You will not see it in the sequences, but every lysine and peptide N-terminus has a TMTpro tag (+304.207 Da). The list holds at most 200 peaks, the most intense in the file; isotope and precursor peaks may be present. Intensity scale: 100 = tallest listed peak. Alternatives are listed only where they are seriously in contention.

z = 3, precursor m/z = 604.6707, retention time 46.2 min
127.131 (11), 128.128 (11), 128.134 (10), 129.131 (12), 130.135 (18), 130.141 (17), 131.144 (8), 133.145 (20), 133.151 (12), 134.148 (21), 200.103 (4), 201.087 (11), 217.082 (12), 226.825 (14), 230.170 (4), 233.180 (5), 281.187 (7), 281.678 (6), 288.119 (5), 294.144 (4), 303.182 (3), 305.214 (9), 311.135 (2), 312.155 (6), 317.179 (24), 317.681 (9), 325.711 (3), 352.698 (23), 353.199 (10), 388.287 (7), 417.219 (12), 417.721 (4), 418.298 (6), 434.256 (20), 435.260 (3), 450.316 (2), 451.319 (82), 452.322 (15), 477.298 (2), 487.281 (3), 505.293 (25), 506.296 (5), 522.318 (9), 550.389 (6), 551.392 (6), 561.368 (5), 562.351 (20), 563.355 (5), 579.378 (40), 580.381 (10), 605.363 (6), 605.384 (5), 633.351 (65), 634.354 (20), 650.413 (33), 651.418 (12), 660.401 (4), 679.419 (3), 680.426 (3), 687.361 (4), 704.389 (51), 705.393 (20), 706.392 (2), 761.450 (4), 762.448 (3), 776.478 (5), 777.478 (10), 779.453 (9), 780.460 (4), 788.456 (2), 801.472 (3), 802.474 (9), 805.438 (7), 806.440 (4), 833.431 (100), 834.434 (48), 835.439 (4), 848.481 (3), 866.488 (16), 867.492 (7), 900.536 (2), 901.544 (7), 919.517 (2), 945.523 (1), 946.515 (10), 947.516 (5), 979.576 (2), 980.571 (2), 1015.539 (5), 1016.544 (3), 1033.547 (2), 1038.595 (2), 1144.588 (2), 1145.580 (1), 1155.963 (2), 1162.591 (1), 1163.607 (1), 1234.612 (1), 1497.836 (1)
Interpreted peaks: 833.431: b5; 451.319: y1; 633.351: b3; 704.389: b4; 834.434: b5 iso1; 579.378: y2; 650.413: y3; 505.293: b2; 134.148: reporter ion; 634.354: b3 iso1; 133.145: reporter ion; 562.351: y2-NH3; 434.256: b1; 705.393: b4 iso1; 130.135: reporter ion; 130.141: reporter ion; 866.488: y5; 452.322: y1 iso1; 129.131: reporter ion; 133.151: reporter ion; 651.418: y3 iso1; 217.082: int. SE; 128.128: reporter ion; 127.131: reporter ion; 201.087: int. AE; 946.515: b6; 580.381: y2 iso1; 128.134: reporter ion; 779.453: y4; 305.214: intact tag; 131.144: reporter ion; 867.492: y5 iso1; 805.438: a5; 281.678: y2-NH3++; 561.368: y2-H2O; 947.516: b6 iso1; 1015.539: b7-H2O; 288.119: int. SEA; 506.296: b2 iso1; 563.355: y2-NH3 iso1; 835.439: b5 iso2; 806.440: a5 iso1; 200.103: int. AQ; 780.460: y4 iso1; 761.450: y4-H2O; 687.361: b4-NH3; 848.481: y5-H2O; 487.281: b2-H2O; 762.448: y4-H2O iso1; 435.260: b1 iso1; 1016.544: b7-H2O iso1; 325.711: y3++; 1033.547: b7; 477.298: a2; 1144.588: b8-H2O; 979.576: y6; 706.392: b4 iso2; 980.571: y6 iso1; 1162.591: b8
Call: EAQAEISEAQK (confident)
Modifications: only the fixed ones
Elemental formula: C65[13C]14H132N16[15N]4O27
Error: -1.1 ppm
Taxon: Bdellovibrio bacteriovorus
Measured neutral mass: 1810.990 Da
Order taken from the database: none

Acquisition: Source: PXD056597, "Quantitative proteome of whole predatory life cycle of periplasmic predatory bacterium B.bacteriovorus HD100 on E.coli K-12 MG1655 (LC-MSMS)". Organism: Bdellovibrio bacteriovorus HD100. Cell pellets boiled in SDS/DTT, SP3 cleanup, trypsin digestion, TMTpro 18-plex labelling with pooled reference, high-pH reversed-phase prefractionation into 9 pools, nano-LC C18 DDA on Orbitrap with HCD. Recorded for this sample: strain: HD100 and K-12 MG1655; material: cell pellet; genotype: wild type; medium: Ca/HEPES buffer. The digest was prepared with trypsin. The mass spectrometer was Orbitrap Fusion Lumos.